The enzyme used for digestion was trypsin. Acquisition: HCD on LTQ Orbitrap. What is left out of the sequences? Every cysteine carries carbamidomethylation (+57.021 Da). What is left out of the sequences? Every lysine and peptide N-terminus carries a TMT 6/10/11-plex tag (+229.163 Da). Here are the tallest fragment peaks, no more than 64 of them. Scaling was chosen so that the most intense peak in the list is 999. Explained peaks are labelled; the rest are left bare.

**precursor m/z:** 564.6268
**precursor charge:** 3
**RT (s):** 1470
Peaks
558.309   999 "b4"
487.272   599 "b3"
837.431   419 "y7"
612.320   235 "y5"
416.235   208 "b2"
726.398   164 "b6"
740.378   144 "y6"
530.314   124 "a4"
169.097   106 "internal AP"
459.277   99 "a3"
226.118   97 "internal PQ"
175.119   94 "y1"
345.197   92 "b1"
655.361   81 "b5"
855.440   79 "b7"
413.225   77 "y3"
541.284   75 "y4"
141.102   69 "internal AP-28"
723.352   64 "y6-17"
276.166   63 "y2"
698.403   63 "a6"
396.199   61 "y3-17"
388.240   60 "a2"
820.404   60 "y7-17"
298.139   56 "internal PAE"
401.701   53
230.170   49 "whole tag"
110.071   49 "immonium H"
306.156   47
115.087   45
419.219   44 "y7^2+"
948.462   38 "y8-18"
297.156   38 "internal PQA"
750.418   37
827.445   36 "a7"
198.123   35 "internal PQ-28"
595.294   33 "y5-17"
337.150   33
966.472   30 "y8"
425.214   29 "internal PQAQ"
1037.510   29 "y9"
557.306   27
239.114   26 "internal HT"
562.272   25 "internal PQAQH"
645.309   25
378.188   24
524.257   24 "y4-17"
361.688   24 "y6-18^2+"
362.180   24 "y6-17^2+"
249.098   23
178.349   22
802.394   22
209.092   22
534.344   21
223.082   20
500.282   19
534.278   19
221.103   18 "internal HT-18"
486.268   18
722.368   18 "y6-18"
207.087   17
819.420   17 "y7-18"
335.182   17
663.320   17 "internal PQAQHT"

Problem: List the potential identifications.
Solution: DAAAPAEPQAQHTR
Match probability: 0.99

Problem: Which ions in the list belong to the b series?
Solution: b1, b2, b3, b4, b5, b6 and b7.

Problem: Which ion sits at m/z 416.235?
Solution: mz=416.235; ion=b2; description=the first 2 residues (DA), charge 1+

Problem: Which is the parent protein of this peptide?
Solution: Wolframin (WFS1, O76024, Homo sapiens), residues 56 to 69.